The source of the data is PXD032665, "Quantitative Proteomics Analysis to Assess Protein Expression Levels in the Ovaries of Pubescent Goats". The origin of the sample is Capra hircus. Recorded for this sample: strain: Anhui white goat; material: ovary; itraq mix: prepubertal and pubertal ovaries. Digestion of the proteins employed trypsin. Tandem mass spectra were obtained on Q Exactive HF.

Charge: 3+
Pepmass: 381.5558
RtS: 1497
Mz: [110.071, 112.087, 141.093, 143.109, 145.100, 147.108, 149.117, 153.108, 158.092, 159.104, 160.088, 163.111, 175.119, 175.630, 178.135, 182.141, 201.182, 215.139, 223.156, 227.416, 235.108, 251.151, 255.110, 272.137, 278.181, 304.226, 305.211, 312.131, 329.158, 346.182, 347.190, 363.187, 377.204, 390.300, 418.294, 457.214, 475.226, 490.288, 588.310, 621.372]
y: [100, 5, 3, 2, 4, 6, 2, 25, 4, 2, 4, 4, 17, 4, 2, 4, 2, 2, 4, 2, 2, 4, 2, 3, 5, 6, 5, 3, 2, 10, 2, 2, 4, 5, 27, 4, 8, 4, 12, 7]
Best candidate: [+304.2054]-LHLEGNR
Certainty: moderate, 65%
Runners-up: [+304.2054]-IHLEGNR (very weak, 35%)
I/L variants: identical fragment masses.
Interpreted peaks, assuming the first: imm(H) at 110.07 | imm(R-NH3) at 112.09 | y1-NH3 at 158.09 | y1 at 175.12 | int HL-CO at 223.16 | int HL at 251.15 | y2-NH3 at 272.14 | b2 2+ at 278.18 | whole tag at 305.21 | y3-NH3 at 329.16 | y3 at 346.18 | y6 2+ at 363.19 | a1 at 390.30 | b1 at 418.29 | y4-H2O at 457.21 | y4 at 475.23 | y5 at 588.31